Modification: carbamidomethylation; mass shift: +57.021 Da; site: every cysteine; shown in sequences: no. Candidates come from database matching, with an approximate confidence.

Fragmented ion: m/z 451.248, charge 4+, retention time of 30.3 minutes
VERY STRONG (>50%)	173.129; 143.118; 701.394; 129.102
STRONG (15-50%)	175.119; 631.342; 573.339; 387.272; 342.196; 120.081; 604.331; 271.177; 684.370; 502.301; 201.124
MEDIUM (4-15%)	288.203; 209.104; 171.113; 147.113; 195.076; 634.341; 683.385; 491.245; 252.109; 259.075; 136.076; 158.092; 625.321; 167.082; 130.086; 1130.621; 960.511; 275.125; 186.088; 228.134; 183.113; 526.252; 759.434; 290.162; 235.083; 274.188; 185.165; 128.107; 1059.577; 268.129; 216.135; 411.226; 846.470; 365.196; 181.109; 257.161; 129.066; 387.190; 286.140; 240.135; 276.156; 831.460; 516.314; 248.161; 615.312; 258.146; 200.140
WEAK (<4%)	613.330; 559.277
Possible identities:
  AVINHHAVNSKEDIVR 0.99
Modified residues: none
Chemical formula: C77H128N26O24
Theoretical neutral mass: 1800.9595 Da
Explained intensity: 31%
Bond coverage: 12 of 15
Precursor neutral mass: 1800.963 Da
Order not shown by the fragments: A1-V2, I3-H5
Peak identities:
* 175.119 = y1
* 274.188 = y2
* 387.272 = y3
* 502.301 = y4
* 631.342 = y5
* 759.434 = y6
* 846.470 = y7
* 960.511 = y8
* 1059.577 = y9
* 1130.621 = y10
* 634.341 = y11^2
* 171.113 = b2
* 158.092 = y1-17
* 257.161 = y2-17
* 613.330 = y5-18
* 143.118 = a2
* 365.196 = INH internal

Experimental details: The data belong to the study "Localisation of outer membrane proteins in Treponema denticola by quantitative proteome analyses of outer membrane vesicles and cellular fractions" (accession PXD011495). Species sampled: Treponema denticola ATCC 35405. Recorded for this sample: strain: ATCC 35405. Proteins were subjected to digestion with trypsin. These are HCD spectra acquired on Q Exactive.